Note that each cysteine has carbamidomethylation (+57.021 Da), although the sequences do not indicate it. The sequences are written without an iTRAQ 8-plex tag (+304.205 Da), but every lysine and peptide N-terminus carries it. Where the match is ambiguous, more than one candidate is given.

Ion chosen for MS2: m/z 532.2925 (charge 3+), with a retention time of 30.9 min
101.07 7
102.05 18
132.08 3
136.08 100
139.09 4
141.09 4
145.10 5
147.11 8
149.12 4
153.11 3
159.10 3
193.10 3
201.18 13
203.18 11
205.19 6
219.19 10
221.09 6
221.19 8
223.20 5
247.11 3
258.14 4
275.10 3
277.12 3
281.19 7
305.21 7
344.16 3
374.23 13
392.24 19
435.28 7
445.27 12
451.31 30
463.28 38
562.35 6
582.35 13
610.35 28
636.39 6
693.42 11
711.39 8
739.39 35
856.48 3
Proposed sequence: SAFEYGGQK
Match confidence: very high
Mods: only the fixed ones
Chemical formula: C58[13C]14H111N17[15N]2O21
Matched intensity: 75%
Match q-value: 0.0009
What each peak is: imm. Y at 136.08 | b2 at 463.28 | b4 at 739.39 | y1 at 451.31 | b3 at 610.35 | b1 at 392.24 | imm. E at 102.05 | a3 at 582.35 | b2-H2O at 445.27 | y4 at 693.42 | a4 at 711.39 | a2 at 435.28 | intact tag at 305.21 | imm. Q at 101.07 | YG internal at 221.09 | y2-NH3 at 562.35 | y3 at 636.39 | YG-CO internal at 193.10 | y5 at 856.48

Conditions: The sample under study is from Capra hircus. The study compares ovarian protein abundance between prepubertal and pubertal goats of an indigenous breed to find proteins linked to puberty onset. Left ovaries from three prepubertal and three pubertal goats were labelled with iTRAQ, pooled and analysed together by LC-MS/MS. Experimental condition: strain: Anhui white goat; material: ovary; itraq mix: prepubertal and pubertal ovaries. Proteins were cut into peptides with trypsin. MS/MS acquired on Q Exactive HF.